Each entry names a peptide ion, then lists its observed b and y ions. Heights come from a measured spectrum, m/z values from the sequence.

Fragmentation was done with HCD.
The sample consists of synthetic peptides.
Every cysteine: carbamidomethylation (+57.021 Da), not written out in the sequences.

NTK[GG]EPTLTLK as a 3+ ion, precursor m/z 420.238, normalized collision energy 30
147.113 (530) [y1]
216.098 (180) [b2]
237.668 (30) [y4++]
260.197 (360) [y2]
336.718 (350) [y6++]
361.245 (620) [y3]
458.236 (110) [b3]
474.329 (640) [y4]
522.308 (100) [y8++]
572.832 (60) [y9++]
575.376 (420) [y5]
587.278 (90) [b4]
672.429 (1000) [y6]
801.472 (180) [y7]

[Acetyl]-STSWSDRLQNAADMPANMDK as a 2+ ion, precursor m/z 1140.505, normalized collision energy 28
147.113 (180) [y1]
262.140 (160) [y2]
318.130 (40) [b3]
393.180 (200) [y3]
507.223 (270) [y4]
578.260 (60) [y5]
644.799 (40) [b11++]
675.313 (1000) [y6]
787.874 (260) [y14++]
806.354 (660) [y7]
862.369 (50) [b7]
921.380 (120) [y8]
975.453 (80) [b8]
992.418 (120) [y9]
1009.938 (50) [b18++]
1063.455 (60) [y10]
1103.512 (180) [b9]
1177.498 (50) [y11]
1217.555 (90) [b10]
1288.592 (110) [b11]
1359.629 (140) [b12]
1474.656 (560) [b13]
1605.696 (360) [b14]

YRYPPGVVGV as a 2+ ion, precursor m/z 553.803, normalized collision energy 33
118.086 (120) [y1]
175.108 (360) [y2]
274.176 (120) [y3]
320.172 (50) [b2]
367.685 (30) [b6++]
417.219 (160) [b7++]
483.235 (70) [b3]
495.264 (10) [b9++]
527.319 (20) [y6]
580.288 (10) [b4]
624.372 (30) [y7]
734.362 (390) [b6]
833.430 (1000) [b7]
932.499 (240) [b8]
989.520 (120) [b9]

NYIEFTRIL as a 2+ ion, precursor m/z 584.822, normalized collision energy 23
132.102 (30) [y1]
245.186 (50) [y2]
278.114 (640) [b2]
391.198 (450) [b3]
401.287 (60) [y3]
446.269 (70) [y7++]
462.732 (160) [b7++]
502.335 (130) [y4]
519.274 (50) [b8++]
520.240 (100) [b4]
527.800 (40) [y8++]
649.403 (360) [y5]
667.309 (20) [b5]
768.356 (10) [b6]
778.446 (1000) [y6]
891.530 (950) [y7]
924.457 (100) [b7]
1037.542 (30) [b8]

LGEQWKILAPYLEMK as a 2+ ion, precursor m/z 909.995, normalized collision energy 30
147.113 (230) [y1]
171.113 (30) [b2]
278.153 (560) [y2]
300.155 (150) [b3]
407.196 (230) [y3]
428.214 (340) [b4]
520.280 (160) [y4]
568.827 (40) [b10++]
614.293 (350) [b5]
650.358 (40) [b11++]
706.900 (30) [b12++]
742.388 (270) [b6]
760.421 (90) [y12++]
771.422 (40) [b13++]
780.396 (1000) [y6]
824.942 (110) [y13++]
851.433 (620) [y7]
853.453 (190) [y14++]
855.472 (450) [b7]
964.517 (710) [y8]
968.556 (260) [b8]
1039.594 (540) [b9]
1077.601 (710) [y9]
1205.696 (500) [y10]
1299.710 (90) [b11]
1391.776 (210) [y11]
1412.794 (40) [b12]
1541.836 (100) [b13]
1672.877 (30) [b14]

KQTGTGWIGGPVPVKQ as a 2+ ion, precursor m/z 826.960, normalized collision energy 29
147.076 (180) [y1]
257.161 (120) [b2]
275.171 (700) [y2]
358.208 (70) [b3]
374.240 (50) [y3]
415.230 (20) [b4]
471.293 (1000) [y4]
493.756 (20) [b10++]
516.278 (40) [b5]
542.283 (10) [b11++]
570.361 (10) [y5]
573.299 (30) [b6]
591.817 (30) [b12++]
640.343 (30) [b13++]
667.414 (50) [y6]
689.878 (20) [b14++]
724.435 (70) [y7]
753.925 (90) [b15++]
759.378 (100) [b7]
762.912 (60) [y15++]
781.457 (240) [y8]
872.462 (180) [b8]
894.541 (120) [y9]
929.484 (50) [b9]
986.505 (110) [b10]
1080.620 (40) [y10]
1083.558 (20) [b11]
1137.641 (90) [y11]
1182.627 (600) [b12]
1238.689 (30) [y12]
1295.711 (80) [y13]
1378.748 (150) [b14]
1396.758 (170) [y14]
1524.817 (20) [y15]

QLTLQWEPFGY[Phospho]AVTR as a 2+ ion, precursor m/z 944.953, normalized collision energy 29
175.119 (30) [y1]
242.150 (150) [b2]
276.167 (30) [y2]
343.198 (170) [b3]
446.272 (20) [y4]
456.282 (70) [b4]
495.726 (30) [y8++]
584.340 (30) [b5]
689.302 (20) [y5]
746.323 (130) [y6]
893.392 (30) [y7]
899.462 (30) [b7]
990.444 (1000) [y8]
1119.487 (190) [y9]
1305.566 (420) [y10]
1546.709 (60) [y12]
1647.757 (50) [y13]

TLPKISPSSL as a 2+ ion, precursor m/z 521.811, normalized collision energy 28
132.102 (90) [y1]
215.139 (280) [b2]
219.134 (130) [y2]
403.219 (80) [y4]
414.745 (390) [y8++]
490.251 (50) [y5]
553.371 (20) [b5]
603.335 (20) [y6]
640.403 (50) [b6]
731.430 (20) [y7]
824.488 (50) [b8]
828.483 (1000) [y8]
911.520 (50) [b9]

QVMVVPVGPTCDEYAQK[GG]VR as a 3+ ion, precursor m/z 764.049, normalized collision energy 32
175.119 (210) [y1]
228.134 (400) [b2]
274.187 (150) [y2]
358.214 (20) [y5++]
359.175 (310) [b3]
458.243 (260) [b4]
516.325 (240) [y3]
557.312 (130) [b5]
641.796 (70) [y9++]
644.384 (360) [y4]
654.364 (30) [b6]
692.320 (40) [y10++]
715.421 (570) [y5]
740.846 (320) [y11++]
769.357 (530) [y12++]
818.891 (80) [y13++]
867.417 (1000) [y14++]
878.484 (530) [y6]
916.952 (200) [y15++]
1007.527 (370) [y7]
1122.554 (380) [y8]
1282.584 (300) [y9]
1383.632 (190) [y10]
1480.685 (180) [y11]
1537.706 (310) [y12]
1636.775 (40) [y13]
1733.828 (80) [y14]

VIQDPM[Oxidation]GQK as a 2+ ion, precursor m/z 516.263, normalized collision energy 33
147.113 (70) [y1]
213.160 (250) [b2]
275.171 (10) [y2]
288.644 (110) [y5++]
332.193 (130) [y3]
341.218 (80) [b3]
410.187 (60) [y7++]
456.245 (20) [b4]
466.729 (40) [y8++]
479.228 (40) [y4]
576.281 (1000) [y5]
691.308 (350) [y6]
819.367 (530) [y7]
932.451 (70) [y8]

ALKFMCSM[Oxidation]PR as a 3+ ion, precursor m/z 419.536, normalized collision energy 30
136.589 (40) [y2++]
175.119 (510) [y1]
185.128 (280) [b2]
272.172 (1000) [y2]
313.223 (40) [b3]
333.639 (40) [y5++]
419.207 (250) [y3]
460.292 (260) [b4]
506.239 (740) [y4]
536.740 (720) [y8++]
591.332 (160) [b5]
593.282 (160) [y9++]
666.270 (450) [y5]
797.310 (600) [y6]
944.379 (710) [y7]

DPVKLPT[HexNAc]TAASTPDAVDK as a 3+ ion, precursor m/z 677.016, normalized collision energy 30
147.113 (60) [y1]
213.087 (150) [b2]
262.140 (120) [y2]
312.155 (370) [b3]
322.666 (60) [y6++]
361.208 (50) [y3]
432.245 (120) [y4]
440.250 (350) [b4]
547.272 (10) [y5]
553.334 (1000) [b5]
644.325 (500) [y6]
650.387 (20) [b6]
745.373 (110) [y7]
832.405 (240) [y8]
903.442 (180) [y9]
974.479 (110) [y10]
1075.527 (50) [y11]

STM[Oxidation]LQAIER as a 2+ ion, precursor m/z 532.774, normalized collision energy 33
175.119 (260) [y1]
189.087 (150) [b2]
304.162 (210) [y2]
336.122 (190) [b3]
417.246 (200) [y3]
438.734 (80) [y7++]
449.206 (50) [b4]
488.283 (670) [y4]
577.265 (10) [b5]
616.341 (970) [y5]
648.302 (20) [b6]
729.425 (1000) [y6]
876.461 (280) [y7]

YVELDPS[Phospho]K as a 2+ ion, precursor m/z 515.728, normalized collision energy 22
147.113 (20) [y1]
263.139 (1000) [b2]
392.182 (230) [b3]
411.164 (230) [y3]
434.197 (20) [y7++]
505.266 (60) [b4]
526.191 (110) [y4]
620.293 (220) [b5]
639.275 (190) [y5]
768.318 (920) [y6]
867.386 (110) [y7]